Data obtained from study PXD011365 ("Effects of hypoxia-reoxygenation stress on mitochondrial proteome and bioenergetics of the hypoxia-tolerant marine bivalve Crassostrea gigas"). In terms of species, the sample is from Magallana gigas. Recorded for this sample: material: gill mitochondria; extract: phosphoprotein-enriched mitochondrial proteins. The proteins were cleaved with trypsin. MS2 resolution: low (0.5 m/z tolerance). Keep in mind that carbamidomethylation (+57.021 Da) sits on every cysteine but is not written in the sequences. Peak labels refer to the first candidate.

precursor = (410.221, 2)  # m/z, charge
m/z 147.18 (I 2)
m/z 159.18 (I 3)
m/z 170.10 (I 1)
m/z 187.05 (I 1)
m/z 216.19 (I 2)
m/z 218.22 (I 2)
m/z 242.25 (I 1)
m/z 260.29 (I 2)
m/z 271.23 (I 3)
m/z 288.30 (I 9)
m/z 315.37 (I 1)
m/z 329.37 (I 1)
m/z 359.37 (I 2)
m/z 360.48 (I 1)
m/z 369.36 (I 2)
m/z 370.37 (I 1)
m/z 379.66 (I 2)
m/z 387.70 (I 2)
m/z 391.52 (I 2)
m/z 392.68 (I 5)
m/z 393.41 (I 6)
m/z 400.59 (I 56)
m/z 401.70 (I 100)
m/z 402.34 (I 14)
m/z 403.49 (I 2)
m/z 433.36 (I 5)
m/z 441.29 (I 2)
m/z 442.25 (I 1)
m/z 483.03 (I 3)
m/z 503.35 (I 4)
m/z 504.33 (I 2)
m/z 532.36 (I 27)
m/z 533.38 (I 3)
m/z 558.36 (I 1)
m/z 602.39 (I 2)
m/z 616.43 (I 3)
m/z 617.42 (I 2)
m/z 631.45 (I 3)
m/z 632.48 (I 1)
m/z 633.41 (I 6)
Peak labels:
433.36	y4
532.36	y5 +V
633.41	y6 +T
288.30	b2 +WT
616.43	y6-NH3
271.23	b2-NH3
369.36	b3-H2O
260.29	a2
401.70	prec-H2O++
533.38	y5 13C
Putative peptide: WTVSQAK
Posterior probability: 98%
Modifications: none; Chemical formula: C37H58N10O11; Share of listed intensity explained: 56%; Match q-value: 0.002; Order not shown by the fragments: S4-K7